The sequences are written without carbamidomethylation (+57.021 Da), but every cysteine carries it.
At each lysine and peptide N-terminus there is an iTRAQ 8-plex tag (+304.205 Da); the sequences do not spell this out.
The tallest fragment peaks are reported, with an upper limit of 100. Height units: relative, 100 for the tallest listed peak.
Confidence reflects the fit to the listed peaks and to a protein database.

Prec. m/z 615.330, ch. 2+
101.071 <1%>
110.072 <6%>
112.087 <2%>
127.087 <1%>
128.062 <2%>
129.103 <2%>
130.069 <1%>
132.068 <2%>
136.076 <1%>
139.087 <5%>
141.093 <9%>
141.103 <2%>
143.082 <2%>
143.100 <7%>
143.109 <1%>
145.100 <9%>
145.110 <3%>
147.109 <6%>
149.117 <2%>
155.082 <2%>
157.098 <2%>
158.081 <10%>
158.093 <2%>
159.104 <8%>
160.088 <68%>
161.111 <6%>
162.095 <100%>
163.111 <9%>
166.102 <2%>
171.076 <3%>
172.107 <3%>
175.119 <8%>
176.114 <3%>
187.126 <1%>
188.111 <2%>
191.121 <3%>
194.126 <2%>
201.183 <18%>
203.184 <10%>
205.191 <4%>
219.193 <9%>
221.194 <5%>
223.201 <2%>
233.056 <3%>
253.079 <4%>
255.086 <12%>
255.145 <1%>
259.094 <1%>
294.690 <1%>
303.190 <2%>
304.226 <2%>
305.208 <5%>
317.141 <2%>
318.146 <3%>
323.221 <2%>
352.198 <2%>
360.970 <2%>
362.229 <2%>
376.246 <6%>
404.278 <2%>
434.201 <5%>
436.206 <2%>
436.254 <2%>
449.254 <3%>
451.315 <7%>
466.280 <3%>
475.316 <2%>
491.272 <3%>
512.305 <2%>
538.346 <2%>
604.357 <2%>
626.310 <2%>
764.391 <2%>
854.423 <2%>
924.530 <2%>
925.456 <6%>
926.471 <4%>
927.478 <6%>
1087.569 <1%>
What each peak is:
* 175.119 = y1 +R
* 466.280 = y4 +PPP
* 626.310 = y5 +C
* 854.423 = y7 +VE
* 376.246 = b1 +A
* 475.316 = b2 +V
* 604.357 = b3 +E
* 764.391 = b4 +C
* 158.093 = y1-NH3
* 255.145 = y2-NH3
* 352.198 = y3-NH3
* 449.254 = y4-NH3
* 112.087 = immonium R-NH3
Peptide call: AVECPPPR [high]
PTMs: only the fixed ones; Elemental formula: C46[13C]7H88N15[15N]O15S; Calculated monoisotopic mass: 1228.6541 Da; Bond coverage: 5 of 7; Protein: Lysine--tRNA ligase (KARS1, Q15046); Residues: 431-438; Taxon: Homo sapiens; Order not shown by the fragments: none

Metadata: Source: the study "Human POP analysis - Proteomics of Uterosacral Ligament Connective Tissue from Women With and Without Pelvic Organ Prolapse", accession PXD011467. Sample from Homo sapiens. Experimental condition: material: uterosacral ligament connective tissue. For digestion, trypsin was used. The instrument in this experiment was Q Exactive.